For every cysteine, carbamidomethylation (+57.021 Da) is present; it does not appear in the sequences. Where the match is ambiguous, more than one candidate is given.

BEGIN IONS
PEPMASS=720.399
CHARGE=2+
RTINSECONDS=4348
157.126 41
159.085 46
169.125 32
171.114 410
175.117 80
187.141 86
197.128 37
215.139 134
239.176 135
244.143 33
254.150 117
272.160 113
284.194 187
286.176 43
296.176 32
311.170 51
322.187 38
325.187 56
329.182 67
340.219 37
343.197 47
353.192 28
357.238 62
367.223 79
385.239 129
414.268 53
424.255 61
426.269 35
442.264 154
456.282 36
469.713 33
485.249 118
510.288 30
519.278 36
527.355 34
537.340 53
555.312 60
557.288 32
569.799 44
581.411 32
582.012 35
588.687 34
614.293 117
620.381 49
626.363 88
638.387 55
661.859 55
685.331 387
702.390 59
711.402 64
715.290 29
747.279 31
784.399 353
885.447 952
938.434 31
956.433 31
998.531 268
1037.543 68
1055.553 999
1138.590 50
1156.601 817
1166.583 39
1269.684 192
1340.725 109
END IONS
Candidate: VALTALSVAEYFR - 99%
Molecular formula: C67H106N16O19
Monoisotopic mass: 1438.7820 Da
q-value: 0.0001
Protein match: ATP synthase subunit beta (ATPB, A0A125YYY5)
Location: 311-323
Taxon: Toxoplasma gondii
Observed mass: 1438.783 Da
Order not shown by the fragments: L6-S7
Identified fragments: 171.114 (b2); 175.117 (y1); 197.128 (int(LT-H2O)); 215.139 (int(LT)); 254.150 (int(ALS-H2O)); 272.160 (int(ALS)); 284.194 (b3); 286.176 (int(ALT)); 322.187 (y2); 456.282 (b5); 485.249 (y3); 519.278 (y9-H2O^2+); 569.799 (y10-H2O^2+); 614.293 (y4); 638.387 (b7-H2O); 661.859 (y12-H2O^2+); 685.331 (y5); 784.399 (y6); 1037.543 (y9-H2O); 1055.553 (y9); 1138.590 (y10-H2O); 1156.601 (y10); 1269.684 (y11); 1340.725 (y12)

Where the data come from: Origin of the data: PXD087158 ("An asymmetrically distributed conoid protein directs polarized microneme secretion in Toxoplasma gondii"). Sample species: Toxoplasma gondii ME49. Sample details: extract: streptavidin enrichment of biotinylated proteins, in-gel tryptic digest. The digestion used trypsin.